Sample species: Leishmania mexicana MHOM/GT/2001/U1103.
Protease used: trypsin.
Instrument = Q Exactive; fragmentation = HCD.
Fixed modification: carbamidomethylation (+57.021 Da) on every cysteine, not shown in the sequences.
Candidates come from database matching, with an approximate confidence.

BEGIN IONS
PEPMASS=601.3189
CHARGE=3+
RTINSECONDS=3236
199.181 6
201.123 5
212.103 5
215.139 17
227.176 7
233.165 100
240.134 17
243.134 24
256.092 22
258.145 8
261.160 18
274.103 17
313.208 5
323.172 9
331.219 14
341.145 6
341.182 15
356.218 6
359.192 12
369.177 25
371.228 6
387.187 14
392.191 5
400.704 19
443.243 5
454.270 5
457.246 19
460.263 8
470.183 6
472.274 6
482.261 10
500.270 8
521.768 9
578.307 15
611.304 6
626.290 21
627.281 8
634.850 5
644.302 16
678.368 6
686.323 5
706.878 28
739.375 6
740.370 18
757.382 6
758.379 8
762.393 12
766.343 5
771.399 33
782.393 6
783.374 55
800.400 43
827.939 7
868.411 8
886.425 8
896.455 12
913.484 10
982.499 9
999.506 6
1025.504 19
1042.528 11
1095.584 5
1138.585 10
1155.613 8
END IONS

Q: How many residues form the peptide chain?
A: Residues: 15.

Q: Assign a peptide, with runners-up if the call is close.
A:
1. FLEGSIIEIPNEERR 99%

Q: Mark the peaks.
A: {"a2": 233.17, "y6-NH3": 783.37, "y6": 800.40, "y13^2+": 771.40, "y12^2+": 706.88, "int LE": 243.13, "int EGS-H2O": 256.09, "int PNEER": 626.29, "y7^2+": 457.25, "y6^2+": 400.70, "y8-NH3": 1025.50, "b2": 261.16, "int EGS": 274.10, "int LE-CO": 215.14, "int GSI-H2O": 240.13, "y9^2+": 578.31, "y2": 331.22, "int LEGS": 387.19, "y7-NH3": 896.46, "y13-H2O^2+": 762.39, "y8": 1042.53, "y9-NH3": 1138.59, "y7": 913.48, "y8^2+": 521.77, "y9": 1155.61, "y3": 460.26, "int GSI": 258.15, "int II": 227.18, "y14^2+": 827.94, "int PNE": 341.15, "int II-CO": 199.18, "int IIE": 356.22, "y11^2+": 678.37, "int GSII": 371.23, "y6-H2O": 782.39, "y5-NH3": 686.32, "int SI": 201.12, "y6-NH3^2+": 392.19, "y2-H2O": 313.21, "int PN": 212.10, "y10^2+": 634.85}

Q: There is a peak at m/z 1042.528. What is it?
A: That peak, m/z 1042.528, is y8: the last 8 residues (EIPNEERR), charge 1+.

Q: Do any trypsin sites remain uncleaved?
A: Yes, 1: after R14.

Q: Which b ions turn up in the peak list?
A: b2.

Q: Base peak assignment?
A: m/z 233.165 is a2: the first 2 residues (FL), charge 1+, minus CO.